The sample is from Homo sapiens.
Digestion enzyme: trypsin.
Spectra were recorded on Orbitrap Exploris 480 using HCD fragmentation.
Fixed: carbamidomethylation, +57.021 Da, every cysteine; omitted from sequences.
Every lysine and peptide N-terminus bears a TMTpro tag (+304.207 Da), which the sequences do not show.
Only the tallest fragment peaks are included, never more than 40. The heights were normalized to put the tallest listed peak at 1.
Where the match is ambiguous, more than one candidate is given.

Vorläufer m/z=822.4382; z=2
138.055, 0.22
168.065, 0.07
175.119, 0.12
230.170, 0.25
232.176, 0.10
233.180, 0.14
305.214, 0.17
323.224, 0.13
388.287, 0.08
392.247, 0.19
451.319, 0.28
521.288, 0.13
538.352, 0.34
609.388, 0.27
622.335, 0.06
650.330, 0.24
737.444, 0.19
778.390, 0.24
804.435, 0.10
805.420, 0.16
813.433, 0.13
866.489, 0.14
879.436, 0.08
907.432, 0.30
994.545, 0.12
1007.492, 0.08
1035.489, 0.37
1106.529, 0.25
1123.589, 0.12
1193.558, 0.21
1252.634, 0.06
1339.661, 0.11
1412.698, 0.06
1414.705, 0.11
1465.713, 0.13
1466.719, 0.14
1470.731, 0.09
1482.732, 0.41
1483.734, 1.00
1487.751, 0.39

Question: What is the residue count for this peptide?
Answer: Length: 9 residues.

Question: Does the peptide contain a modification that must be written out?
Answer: None.

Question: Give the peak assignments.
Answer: [(451.319, "y_1"), (538.352, "y_2"), (609.388, "y_3"), (737.444, "y_4"), (866.489, "y_5"), (994.545, "y_6"), (1123.589, "y_7"), (1252.634, "y_8"), (392.247, "b_1"), (521.288, "b_2"), (650.330, "b_3"), (778.390, "b_4"), (907.432, "b_5"), (1035.489, "b_6"), (1106.529, "b_7"), (1193.558, "b_8"), (622.335, "a_3"), (879.436, "a_5"), (1007.492, "a_6"), (813.433, "p-H2O^2"), (305.214, "tag ion")]

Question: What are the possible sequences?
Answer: SEEQEQASK
ID confidence: very strong

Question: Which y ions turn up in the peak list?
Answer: y1, y2, y3, y4, y5, y6, y7 and y8.